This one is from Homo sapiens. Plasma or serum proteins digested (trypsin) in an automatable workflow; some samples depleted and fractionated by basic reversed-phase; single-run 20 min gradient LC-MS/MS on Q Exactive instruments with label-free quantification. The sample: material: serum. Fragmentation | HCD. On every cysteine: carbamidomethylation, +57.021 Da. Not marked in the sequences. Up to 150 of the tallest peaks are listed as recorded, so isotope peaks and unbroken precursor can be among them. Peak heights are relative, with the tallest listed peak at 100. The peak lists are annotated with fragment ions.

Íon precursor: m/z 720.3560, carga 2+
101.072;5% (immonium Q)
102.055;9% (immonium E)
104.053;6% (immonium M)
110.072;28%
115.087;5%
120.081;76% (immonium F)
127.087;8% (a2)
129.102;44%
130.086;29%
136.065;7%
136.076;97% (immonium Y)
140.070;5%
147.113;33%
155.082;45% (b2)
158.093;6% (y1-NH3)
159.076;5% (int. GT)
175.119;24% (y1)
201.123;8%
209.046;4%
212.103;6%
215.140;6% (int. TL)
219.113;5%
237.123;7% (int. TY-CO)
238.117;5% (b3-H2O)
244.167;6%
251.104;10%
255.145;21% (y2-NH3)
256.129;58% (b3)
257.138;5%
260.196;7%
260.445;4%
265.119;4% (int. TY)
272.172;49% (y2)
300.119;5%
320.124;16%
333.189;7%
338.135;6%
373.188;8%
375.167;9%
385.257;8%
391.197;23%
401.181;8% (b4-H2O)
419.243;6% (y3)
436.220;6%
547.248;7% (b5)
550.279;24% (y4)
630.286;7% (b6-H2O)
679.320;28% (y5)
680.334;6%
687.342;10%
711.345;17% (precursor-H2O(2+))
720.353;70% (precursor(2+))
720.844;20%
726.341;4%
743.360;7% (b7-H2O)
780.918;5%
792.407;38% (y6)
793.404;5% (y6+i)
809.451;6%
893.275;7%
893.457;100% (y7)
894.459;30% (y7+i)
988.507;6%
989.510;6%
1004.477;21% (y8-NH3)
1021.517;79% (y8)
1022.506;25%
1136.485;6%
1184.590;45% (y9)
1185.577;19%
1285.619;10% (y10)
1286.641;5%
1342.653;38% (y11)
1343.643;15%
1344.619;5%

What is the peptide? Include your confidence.
PGTYQTLEMFPR - secure, 99%

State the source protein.
Ceruloplasmin (CP, P00450), residues 1020 to 1031.

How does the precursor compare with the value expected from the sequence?
Compared with the calculated m/z (720.3530), the error amounts to +4.1 ppm.

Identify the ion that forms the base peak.
m/z 893.457 corresponds to y7, i.e. the last 7 residues (TLEMFPR), charge 1+.